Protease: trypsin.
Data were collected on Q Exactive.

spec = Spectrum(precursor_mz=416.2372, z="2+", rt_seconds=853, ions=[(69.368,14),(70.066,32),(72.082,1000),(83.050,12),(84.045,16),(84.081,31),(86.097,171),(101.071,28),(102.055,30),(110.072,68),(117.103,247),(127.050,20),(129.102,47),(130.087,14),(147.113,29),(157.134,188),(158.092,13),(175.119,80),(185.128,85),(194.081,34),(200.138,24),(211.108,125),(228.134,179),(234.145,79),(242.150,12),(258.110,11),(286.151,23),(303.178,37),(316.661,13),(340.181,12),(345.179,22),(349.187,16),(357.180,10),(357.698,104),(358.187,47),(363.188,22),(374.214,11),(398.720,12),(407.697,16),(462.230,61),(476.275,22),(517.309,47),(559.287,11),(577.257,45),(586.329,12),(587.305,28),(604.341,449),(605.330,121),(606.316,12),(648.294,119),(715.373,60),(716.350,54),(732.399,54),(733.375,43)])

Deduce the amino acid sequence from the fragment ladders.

Precursor (2+) at m/z 416.2372: neutral mass 830.460 Da.

y series | from C-terminus | start H2O + H+ (19.018):
y1 175.119: +156.101 = R
y2 303.178: +128.059 = Q
y4 517.309: +214.131 = tentatively L/I + T, order unknown
y5 604.341: +87.032 = S
y6 732.399: +128.058 = Q
Delta mass, final y ion to intact peptide (MH+): 99.07 = V

That gives VQS<gap 214.131>QR; these steps do not settle the rest.

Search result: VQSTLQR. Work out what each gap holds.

214.131 = TL (calculated 214.132)
Total: 830.461 Da calculated, 830.460 Da from the precursor.

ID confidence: 0.95
Peak identities: 72.082 [imm. V] | 84.045 [imm. Q-NH3] | 86.097 [imm. L/I] | 101.071 [imm. Q] | 158.092 [y1-NH3] | 175.119 [y1] | 200.138 [a2] | 211.108 [b2-NH3] | 228.134 [b2] | 242.150 [int LQ] | 286.151 [y2-NH3] | 303.178 [y2] | 357.698 [y6-H2O^2] | 358.187 [y6-NH3^2] | 517.309 [y4] | 586.329 [y5-H2O] | 604.341 [y5] | 715.373 [y6-NH3] | 732.399 [y6]